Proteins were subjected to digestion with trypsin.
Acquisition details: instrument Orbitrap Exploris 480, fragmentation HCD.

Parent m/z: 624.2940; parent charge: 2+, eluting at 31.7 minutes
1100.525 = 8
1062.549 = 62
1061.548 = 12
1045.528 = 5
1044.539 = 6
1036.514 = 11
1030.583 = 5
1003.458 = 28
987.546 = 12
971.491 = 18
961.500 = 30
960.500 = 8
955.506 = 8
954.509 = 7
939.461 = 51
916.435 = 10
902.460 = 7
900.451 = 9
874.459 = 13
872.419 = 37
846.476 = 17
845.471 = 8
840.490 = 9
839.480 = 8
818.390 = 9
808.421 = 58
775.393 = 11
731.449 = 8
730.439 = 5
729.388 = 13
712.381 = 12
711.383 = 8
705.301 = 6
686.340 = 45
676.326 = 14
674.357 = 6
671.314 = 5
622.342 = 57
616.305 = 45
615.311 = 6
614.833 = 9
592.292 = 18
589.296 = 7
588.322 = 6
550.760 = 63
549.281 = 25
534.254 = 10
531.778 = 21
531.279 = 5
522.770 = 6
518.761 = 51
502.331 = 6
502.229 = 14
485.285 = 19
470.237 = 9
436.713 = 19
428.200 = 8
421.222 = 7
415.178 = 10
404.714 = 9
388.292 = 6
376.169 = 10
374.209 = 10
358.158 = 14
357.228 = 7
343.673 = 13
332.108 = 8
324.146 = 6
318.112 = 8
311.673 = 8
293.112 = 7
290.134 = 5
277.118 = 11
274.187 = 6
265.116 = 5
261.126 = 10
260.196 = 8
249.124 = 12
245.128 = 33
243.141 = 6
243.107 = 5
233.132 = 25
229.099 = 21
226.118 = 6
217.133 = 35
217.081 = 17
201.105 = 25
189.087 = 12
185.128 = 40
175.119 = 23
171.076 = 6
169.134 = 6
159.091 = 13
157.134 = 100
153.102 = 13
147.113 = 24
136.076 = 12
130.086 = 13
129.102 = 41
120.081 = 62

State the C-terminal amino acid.
R (arginine).

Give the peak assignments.
120.081	F immonium
159.091	W immonium
175.119	y1
217.133	a2
245.128	b2
274.187	y2
311.673	y5-CH4SO^2
343.673	y5^2
358.158	b3-H2O
376.169	b3
404.714	y6-CH4SO^2
415.178	int PMW
421.222	y3
428.200	y6-NH3^2
436.713	y6^2
470.237	y7-CH4SO^2
485.285	y4-CH4SO
502.229	y7^2
518.761	y8-CH4SO^2
549.281	y4
550.760	y8^2
592.292	precursor-CH4SO^2
622.342	y5-CH4SO
686.340	y5
808.421	y6-CH4SO
872.419	y6
939.461	y7-CH4SO
1003.458	y7
1036.514	y8-CH4SO

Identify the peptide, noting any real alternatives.
FPMWHQM[+15.9949]VR, 0.99
Likely interfering peptide: FEAGNIPTGEGR (2+, m/z 624.31): b2 277.118, y6 616.305, y7 729.388, y9 900.451, y10 971.491